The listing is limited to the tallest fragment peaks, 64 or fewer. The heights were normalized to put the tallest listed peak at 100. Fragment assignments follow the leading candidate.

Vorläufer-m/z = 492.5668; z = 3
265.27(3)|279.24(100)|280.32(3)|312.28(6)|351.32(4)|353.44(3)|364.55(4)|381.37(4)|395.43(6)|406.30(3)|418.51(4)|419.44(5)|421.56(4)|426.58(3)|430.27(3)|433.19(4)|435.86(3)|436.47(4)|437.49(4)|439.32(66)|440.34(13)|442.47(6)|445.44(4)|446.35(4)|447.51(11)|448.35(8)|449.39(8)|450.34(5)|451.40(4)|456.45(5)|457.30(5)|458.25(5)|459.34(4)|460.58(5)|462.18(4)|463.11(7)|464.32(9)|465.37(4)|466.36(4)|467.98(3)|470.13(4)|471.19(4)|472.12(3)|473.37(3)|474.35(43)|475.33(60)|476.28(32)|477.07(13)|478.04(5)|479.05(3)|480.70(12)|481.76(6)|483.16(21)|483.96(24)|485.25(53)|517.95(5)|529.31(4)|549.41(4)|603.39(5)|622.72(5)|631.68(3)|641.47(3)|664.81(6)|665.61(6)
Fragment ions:
- b8++, 474.35
- y5, 529.31
Proposed sequence: ITC[Carbamidomethyl]AEEGWSPTPK (90%)
Monoisotopic mass: 1474.6762 Da
Matched intensity: 7%
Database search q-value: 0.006
Organism: Homo sapiens
Neutral mass: 1474.679 Da
Order not shown by the fragments: I1-W8, S9-K13

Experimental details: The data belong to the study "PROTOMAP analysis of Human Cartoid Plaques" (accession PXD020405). The sample comes from Homo sapiens. Conditions of this sample: material: carotid atherosclerotic plaque tissue; clinical group: carotid atherosclerosis; method: SDS-PAGE in-gel tryptic digest, label-free LC-MS/MS; fraction: gel band 16. Proteins were proteolysed with trypsin. The experiment used CID for fragmentation. Fragment masses are of low resolution, good to about 0.5 m/z.